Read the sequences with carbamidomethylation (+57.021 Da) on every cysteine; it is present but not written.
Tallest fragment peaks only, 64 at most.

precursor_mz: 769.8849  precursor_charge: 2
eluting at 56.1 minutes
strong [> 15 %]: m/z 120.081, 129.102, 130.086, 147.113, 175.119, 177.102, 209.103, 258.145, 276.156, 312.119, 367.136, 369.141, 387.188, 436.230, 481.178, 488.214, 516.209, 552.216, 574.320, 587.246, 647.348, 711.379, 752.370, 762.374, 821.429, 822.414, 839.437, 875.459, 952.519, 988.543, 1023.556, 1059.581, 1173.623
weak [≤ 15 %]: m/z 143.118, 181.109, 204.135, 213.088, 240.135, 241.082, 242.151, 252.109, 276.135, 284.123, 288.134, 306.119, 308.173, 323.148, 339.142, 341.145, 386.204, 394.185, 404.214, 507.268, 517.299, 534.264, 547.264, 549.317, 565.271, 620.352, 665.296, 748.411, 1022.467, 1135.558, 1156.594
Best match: (pyro)-QEAGFALQHGLQEK, 0.99
PTMs: cyclisation to pyroglutamate on the N-terminus
Formula: C68H103N19O22
Precursor mass error: +1.8 ppm
Explained intensity: 63%
Backbone bonds with an ion: 12 of 13
Measured neutral mass: 1537.755 Da
Residues the ladder does not order: Q1-E2
Interpreted peaks:
mz,ion
120.081,imm F
129.102,y1-H2O
130.086,y1-NH3
147.113,y1
213.088,a2
241.082,b2
242.151,internal LQ
258.145,y2-H2O
276.135,internal AGF
276.156,y2
284.123,a3
308.173,internal HGL
312.119,b3
323.148,internal QHG
341.145,a4
369.141,b4
386.204,y3-H2O
387.188,y3-NH3
404.214,y3
436.230,internal LQHG
488.214,a5
516.209,b5
517.299,y4
574.320,y5
587.246,b6
711.379,y6
821.429,y7-H2O
822.414,y7-NH3
839.437,y7
952.519,y8
1022.467,b10
1023.556,y9
1135.558,b11

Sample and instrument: Material from Homo sapiens was analysed. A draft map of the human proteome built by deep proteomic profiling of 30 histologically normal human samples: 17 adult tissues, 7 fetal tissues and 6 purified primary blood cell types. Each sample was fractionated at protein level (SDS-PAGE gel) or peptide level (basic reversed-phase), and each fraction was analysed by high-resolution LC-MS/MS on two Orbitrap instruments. The sample: clinical group: histologically normal; time: fetal; material: placenta; extract: basic reversed-phase peptide fractionation; method: basic reversed-phase fractionation, LTQ Orbitrap Elite; fraction: 02. Digestion enzyme: trypsin. Peptide fragmentation: HCD.